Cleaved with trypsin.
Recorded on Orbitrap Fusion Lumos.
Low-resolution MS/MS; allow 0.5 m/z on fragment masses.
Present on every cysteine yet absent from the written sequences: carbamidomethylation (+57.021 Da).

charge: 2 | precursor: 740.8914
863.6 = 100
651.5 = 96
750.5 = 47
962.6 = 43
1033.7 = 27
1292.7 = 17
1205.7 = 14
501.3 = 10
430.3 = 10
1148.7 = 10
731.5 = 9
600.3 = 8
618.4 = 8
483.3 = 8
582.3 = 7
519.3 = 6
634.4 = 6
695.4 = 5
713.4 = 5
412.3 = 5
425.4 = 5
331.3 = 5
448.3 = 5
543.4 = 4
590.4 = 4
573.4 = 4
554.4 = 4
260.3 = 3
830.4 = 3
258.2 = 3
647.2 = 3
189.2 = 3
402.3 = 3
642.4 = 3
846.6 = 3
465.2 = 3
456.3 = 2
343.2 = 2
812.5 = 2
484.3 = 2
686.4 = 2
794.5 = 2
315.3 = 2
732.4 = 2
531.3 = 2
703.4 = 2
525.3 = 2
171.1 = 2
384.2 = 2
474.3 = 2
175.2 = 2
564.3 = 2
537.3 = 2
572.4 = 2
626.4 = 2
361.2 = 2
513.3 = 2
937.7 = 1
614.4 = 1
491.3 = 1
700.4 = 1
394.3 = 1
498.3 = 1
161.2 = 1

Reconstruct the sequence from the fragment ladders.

Precursor m/z = 740.8914, charge = 2+, neutral mass = 1479.768 Da.

y ions in order from the C-terminus, measured from water plus a proton (19.018):
y1 175.2: +156.2 = R
y3 425.4: +250.2 = a gap, perhaps H + L/I, or S + Y
y4 554.4: +129.0 = E
y5 651.5: +97.1 = P
y6 750.5: +99.0 = V
y7 863.6: +113.1 = L/I
y8 962.6: +99.0 = V
y9 1033.7: +71.1 = A
y10 1148.7: +115.0 = D
y11 1205.7: +57.0 = G
y12 1292.7: +87.0 = S
Interval from the last y ion to the full peptide (MH+): 188.1 = a gap, perhaps G + M, or S + T

Here is the b series, read from the N-terminus and starting from a proton (1.007):
b2 189.2: +188.2 = a gap, perhaps G + M, or S + T
b ion 448.3: +259.1 = a gap, perhaps C(+57.02) + V, or K/Q + M
b ion 519.3: +71.0 = A
b ion 618.4: +99.1 = V
b ion 731.5: +113.1 = L/I
b ion 830.4: +98.9 = V

Together the steps give <gap 188.2>SGDAVLVPE<gap 250.2>R, with each open stretch written as its mass. L stands for leucine or isoleucine, which have the same mass.

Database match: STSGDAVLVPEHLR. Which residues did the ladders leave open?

The gap of 188.2 is ST, calculated 188.080.
The gap of 250.2 is HL, calculated 250.143.
Whole peptide: calculated 1479.768 Da, measured 1479.768.

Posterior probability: 99%
Annotation:
863.6 → y7+
651.5 → y5+
750.5 → y6+
962.6 → y8+
1033.7 → y9+
1292.7 → y12+
1205.7 → y11+
501.3 → b6-H2O+
430.3 → b5-H2O+
1148.7 → y10+
731.5 → b8+
600.3 → b7-H2O+
618.4 → b7+
519.3 → b6+
634.4 → y5-NH3+
713.4 → b8-H2O+
425.4 → y3+
448.3 → b5+
590.4 → a7+
554.4 → y4+
830.4 → b9+
258.2 → b3-H2O+
189.2 → b2+
846.6 → y7-NH3+
812.5 → b9-H2O+
315.3 → b4-H2O+
732.4 → b8+ M+1
703.4 → a8+
171.1 → b2-H2O+
175.2 → y1+
161.2 → a2+